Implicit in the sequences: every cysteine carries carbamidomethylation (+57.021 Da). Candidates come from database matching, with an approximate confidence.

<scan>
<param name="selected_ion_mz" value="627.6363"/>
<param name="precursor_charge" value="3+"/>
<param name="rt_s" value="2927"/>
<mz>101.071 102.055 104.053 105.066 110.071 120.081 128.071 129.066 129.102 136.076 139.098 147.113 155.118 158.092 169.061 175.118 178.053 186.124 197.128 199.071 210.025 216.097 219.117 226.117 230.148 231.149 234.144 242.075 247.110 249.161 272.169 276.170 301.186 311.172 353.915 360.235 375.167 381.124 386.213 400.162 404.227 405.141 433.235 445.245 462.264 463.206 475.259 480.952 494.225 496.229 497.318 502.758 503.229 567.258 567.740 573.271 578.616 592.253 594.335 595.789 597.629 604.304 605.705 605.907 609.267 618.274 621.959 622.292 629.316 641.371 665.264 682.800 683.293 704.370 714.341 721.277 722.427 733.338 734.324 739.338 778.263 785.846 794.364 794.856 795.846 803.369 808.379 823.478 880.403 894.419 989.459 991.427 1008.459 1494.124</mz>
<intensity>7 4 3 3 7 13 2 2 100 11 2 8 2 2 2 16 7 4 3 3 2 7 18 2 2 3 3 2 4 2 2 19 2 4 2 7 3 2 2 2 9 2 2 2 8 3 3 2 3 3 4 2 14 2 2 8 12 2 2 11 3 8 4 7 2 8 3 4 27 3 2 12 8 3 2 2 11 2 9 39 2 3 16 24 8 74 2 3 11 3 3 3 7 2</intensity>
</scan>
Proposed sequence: FKQLETEQREEQCR (99%)
Share of listed intensity explained: 40%; Cleavages seen: 10 of 13; Source protein: Phosducin-like protein (PDCL, Q13371); Residues: 69-82; Neutral mass: 1879.887 Da; Stretches of unproven order: F1-K2, R9-E10, Q12-C13
Peak labels: 101.07 -> imm. Q, 102.06 -> imm. E, 120.08 -> imm. F, 158.09 -> y1-NH3+, 175.12 -> y1+, 276.17 -> b2+, 386.21 -> b3-H2O+, 404.23 -> b3+, 463.21 -> y3+, 494.23 -> y7-H2O++, 502.76 -> b8++, 503.23 -> y7++, 567.74 -> y8++, 592.25 -> y4+, 609.27 -> y9-H2O++, 618.27 -> y9++, 621.96 -> p-NH3+++, 622.29 -> p-NH3+++ isotope, 682.80 -> y10++, 739.34 -> y11++, 794.36 -> y12-H2O++, 794.86 -> y12-NH3++, 803.37 -> y12++

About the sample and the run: This sample is of Homo sapiens origin. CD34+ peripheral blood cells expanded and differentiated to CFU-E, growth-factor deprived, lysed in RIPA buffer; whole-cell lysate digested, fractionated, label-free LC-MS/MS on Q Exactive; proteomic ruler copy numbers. Conditions of this sample: strain: primary erythroid progenitor (CFU-E) cells; material: whole cell lysate; clinical group: healthy donor; treatment: unstimulated, growth factor deprived; method: label-free LC-MS/MS, Q Exactive. Cleaved with trypsin. Fragmentation = HCD.